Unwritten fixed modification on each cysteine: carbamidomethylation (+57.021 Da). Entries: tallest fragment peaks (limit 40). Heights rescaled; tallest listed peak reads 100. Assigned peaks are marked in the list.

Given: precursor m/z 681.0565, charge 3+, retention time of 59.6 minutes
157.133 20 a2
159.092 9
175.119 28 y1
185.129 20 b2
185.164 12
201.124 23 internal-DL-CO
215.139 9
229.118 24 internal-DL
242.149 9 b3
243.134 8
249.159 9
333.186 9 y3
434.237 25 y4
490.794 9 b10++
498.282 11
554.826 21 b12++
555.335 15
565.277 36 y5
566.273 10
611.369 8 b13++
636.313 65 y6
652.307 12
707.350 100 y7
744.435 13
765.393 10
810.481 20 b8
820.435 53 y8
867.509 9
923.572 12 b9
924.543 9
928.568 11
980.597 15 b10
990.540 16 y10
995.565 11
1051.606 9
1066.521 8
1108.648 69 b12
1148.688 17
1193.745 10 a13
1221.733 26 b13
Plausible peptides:
1. LAGIRDLALGAGLLAAMTTGR - 0.99
Mods: none; Elemental formula: C88H157N27O26S; Share of listed intensity explained: 76%; Organism: Frankia alni

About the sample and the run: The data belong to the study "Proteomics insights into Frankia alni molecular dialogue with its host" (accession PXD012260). Organism of origin: Frankia alni ACN14a. Sample conditions: strain: ACN14a. Proteins were digested with trypsin. The instrument was Q Exactive.